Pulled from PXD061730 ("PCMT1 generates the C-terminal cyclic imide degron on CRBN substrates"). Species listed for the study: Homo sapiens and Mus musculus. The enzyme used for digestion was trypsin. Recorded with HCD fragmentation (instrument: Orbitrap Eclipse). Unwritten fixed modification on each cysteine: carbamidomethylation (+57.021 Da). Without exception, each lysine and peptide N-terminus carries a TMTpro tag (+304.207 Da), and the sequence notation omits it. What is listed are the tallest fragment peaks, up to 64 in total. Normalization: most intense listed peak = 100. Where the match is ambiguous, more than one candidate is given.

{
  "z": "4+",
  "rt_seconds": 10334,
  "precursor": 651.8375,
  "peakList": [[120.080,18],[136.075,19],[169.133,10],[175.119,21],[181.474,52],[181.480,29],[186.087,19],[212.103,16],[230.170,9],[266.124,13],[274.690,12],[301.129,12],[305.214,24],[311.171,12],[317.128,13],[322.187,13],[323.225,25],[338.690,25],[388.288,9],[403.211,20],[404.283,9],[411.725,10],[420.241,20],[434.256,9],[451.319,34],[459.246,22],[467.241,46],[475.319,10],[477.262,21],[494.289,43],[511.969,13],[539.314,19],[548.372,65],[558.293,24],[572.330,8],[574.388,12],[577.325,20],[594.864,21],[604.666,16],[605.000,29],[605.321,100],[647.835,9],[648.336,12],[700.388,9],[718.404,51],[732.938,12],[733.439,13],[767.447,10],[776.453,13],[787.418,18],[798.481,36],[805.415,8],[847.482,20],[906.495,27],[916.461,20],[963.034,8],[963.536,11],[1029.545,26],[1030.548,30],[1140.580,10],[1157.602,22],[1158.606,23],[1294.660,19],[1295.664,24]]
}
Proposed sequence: DGQLMANLYHQLESQLHFR
ID confidence: 99%
Runners-up: nothing close
Molecular formula: C109[13C]7H179N31[15N]2O33S
Monoisotopic mass: 2603.3239 Da
Precursor error: -1.2 ppm
Bond coverage: 14 of 18
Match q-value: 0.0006
Organism: Mus musculus
Assigned peaks: {"605.321": "b3", "718.404": "b4", "1030.548": "y8 iso1", "1029.545": "y8", "305.214": "whole tag", "1295.664": "y10 iso1", "1158.606": "y9 iso1", "1157.602": "y9", "459.246": "y3", "477.262": "b2", "175.119": "y1", "420.241": "b1", "577.325": "a3", "916.461": "y7", "1294.660": "y10", "136.075": "imm. Y", "787.418": "y6", "120.080": "imm. F", "322.187": "y2", "317.128": "MAN internal", "648.336": "y10++ iso1", "1140.580": "y9-NH3", "700.388": "y5", "647.835": "y10++", "572.330": "y4"}